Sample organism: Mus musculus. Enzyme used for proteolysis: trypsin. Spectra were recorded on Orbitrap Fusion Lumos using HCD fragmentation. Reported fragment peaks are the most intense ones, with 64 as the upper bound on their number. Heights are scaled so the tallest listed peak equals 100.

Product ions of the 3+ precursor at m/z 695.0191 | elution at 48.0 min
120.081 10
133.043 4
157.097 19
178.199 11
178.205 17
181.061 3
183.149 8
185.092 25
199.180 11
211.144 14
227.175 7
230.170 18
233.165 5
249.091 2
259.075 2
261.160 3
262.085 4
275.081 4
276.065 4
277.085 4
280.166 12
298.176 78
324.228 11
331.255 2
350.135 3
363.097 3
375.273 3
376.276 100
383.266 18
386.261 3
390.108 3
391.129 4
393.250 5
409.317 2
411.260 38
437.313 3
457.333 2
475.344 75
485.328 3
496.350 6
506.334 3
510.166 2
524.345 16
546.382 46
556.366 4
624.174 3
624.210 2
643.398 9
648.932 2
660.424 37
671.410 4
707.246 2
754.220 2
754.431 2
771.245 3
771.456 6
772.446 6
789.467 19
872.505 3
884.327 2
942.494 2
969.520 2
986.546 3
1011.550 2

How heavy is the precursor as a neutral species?
The value is 2082.035 Da, the product of (m/z − 1.00728) and 3.

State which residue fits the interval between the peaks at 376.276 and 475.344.
Gap of 99.068 observed, consistent with residue mass 99.068 for valine (V).

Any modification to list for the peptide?
Yes. Present: carbamidomethylation on C9, oxidation on M11 and a TMT 6/10/11-plex tag on K16.

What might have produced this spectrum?
SPLIIFSDC[Carbamidomethyl]NM[Oxidation]ENAVK[TMT6plex]
Confidence: 0.99

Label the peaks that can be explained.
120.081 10 Imm-F
133.043 4 Imm-C(cam)
157.097 19 a2
178.199 11 ?
178.205 17 ?
181.061 3 ?
183.149 8 int(PL-CO)
185.092 25 b2
199.180 11 int(LI-CO)
211.144 14 int(PL)
227.175 7 int(LI)
230.170 18 cleaved tag
233.165 5 int(IF-CO)
249.091 2 int(M[Oxidation]E-CO)
259.075 2 int(M[Oxidation]E-H2O)
261.160 3 int(IF)
262.085 4 int(NM[Oxidation])
275.081 4 int(C[Carbamidomethyl]N)
276.065 4 int(DC[Carbamidomethyl])
277.085 4 int(M[Oxidation]E)
280.166 12 b3-H2O
298.176 78 b3
324.228 11 int(PLI)
331.255 2 ?
350.135 3 int(FSD)
363.097 3 int(SDC[Carbamidomethyl])
375.273 3 ?
376.276 100 y1
383.266 18 a4
386.261 3 ?
390.108 3 int(DC[Carbamidomethyl]N)
391.129 4 int(NM[Oxidation]E)
393.250 5 b4-H2O
409.317 2 ?
411.260 38 b4
437.313 3 int(PLII)
457.333 2 y2-H2O
475.344 75 y2
485.328 3 ?
496.350 6 a5
506.334 3 b5-H2O
510.166 2 int(FSDC[Carbamidomethyl])
524.345 16 b5
546.382 46 y3
556.366 4 ?
624.174 3 ?
624.210 2 ?
643.398 9 y4-NH3
648.932 2 ?
660.424 37 y4
671.410 4 b6
707.246 2 ?
754.220 2 ?
754.431 2 ?
771.245 3 ?
771.456 6 y5-H2O
772.446 6 y5-NH3
789.467 19 y5
872.505 3 y6-CH4SO
884.327 2 ?
942.494 2 ?
969.520 2 ?
986.546 3 y7-CH4SO
1011.550 2 ?

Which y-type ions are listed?
y1, y2, y3, y4 and y5.

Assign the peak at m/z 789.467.
The signal at m/z 789.467 corresponds to y5, namely the last 5 residues (ENAVK), charge 1+.